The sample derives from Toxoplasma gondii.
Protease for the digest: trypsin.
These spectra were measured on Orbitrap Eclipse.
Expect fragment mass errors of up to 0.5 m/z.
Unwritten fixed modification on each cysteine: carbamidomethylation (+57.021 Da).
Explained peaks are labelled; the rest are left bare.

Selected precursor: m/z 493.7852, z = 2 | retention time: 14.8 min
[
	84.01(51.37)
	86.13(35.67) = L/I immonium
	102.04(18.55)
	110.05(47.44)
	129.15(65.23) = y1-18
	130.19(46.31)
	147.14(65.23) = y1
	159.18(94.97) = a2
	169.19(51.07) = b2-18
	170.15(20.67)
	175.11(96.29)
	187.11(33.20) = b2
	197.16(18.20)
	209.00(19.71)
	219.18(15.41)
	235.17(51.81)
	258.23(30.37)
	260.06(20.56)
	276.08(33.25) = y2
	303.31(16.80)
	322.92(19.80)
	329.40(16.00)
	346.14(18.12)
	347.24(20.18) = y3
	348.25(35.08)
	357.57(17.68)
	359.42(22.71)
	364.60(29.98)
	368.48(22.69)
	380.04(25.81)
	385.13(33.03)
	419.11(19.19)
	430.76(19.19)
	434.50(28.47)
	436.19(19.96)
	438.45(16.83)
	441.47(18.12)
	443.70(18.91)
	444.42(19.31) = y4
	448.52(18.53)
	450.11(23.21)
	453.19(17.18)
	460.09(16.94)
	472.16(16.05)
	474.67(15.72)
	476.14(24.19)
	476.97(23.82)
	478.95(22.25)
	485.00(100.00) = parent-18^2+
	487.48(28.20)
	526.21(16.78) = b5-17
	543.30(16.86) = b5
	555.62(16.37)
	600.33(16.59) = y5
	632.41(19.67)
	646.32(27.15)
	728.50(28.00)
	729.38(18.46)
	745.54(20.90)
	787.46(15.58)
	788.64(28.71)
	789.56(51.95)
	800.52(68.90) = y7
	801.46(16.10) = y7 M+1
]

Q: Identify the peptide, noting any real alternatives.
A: SVSLRPAEK (prob. 99%)

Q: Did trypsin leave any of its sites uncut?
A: No missed sites.

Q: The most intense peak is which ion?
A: Ion parent-18^2+ is the peak at m/z 485.00: the whole peptide after loss of water.

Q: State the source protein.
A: C3H1-type domain-containing protein (TGME49_306400, S8G6X4), residues 123 to 131.